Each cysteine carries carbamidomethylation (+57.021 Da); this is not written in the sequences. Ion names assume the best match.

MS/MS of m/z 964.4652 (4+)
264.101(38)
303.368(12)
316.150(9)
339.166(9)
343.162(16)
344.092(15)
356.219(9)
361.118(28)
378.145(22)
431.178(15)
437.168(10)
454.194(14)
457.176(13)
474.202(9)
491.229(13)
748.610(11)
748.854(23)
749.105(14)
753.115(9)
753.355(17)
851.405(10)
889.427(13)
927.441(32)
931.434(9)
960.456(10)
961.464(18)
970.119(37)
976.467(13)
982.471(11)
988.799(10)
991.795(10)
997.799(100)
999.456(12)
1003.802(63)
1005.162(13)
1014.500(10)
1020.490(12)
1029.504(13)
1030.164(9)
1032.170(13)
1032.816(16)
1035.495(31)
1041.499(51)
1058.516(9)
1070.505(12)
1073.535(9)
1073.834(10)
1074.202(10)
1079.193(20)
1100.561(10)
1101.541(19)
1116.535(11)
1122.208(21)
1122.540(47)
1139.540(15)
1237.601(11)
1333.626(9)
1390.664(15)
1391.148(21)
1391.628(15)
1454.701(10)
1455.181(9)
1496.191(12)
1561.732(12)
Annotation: 264.101 [y2] | 316.150 [b3] | 356.219 [internal LLE] | 361.118 [y3-NH3] | 378.145 [y3] | 431.178 [b4] | 474.202 [y4-NH3] | 491.229 [y4] | 851.405 [b22+++] | 927.441 [b24+++] | 961.464 [b17++] | 970.119 [b25+++] | 1003.802 [b26+++] | 1029.504 [b9] | 1041.499 [b27+++] | 1058.516 [y9-NH3] | 1070.505 [b19++] | 1079.193 [b28+++] | 1100.561 [b10] | 1122.208 [b29+++] | 1122.540 [b29+++ M+1] | 1237.601 [b11] | 1390.664 [b24++] | 1454.701 [b25++] | 1496.191 [b26-H2O++] | 1561.732 [b27++]
Suggested sequence: SIDDLEEKVAHAKEENLSMHQM[+15.9949]LDQTLLELNNM
Est. probability: 0.60
Lower-ranked matches: SIDDLEEKVAHAKEENLSM[+15.9949]HQMLDQTLLELNNM, 0.35
The doubt is over which residue is modified.
Measured neutral mass: 3853.832 Da

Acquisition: The sample was taken from Homo sapiens. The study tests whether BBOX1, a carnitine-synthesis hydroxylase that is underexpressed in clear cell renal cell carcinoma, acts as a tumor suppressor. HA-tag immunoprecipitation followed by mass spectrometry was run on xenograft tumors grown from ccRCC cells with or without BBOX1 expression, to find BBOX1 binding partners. Recorded for this sample: material: cell-derived xenograft tumor; extract: HA-agarose immunoprecipitate, tryptic digest. Proteins were cut into peptides with trypsin. Tandem mass spectra were obtained on Q Exactive HF by means of HCD fragmentation.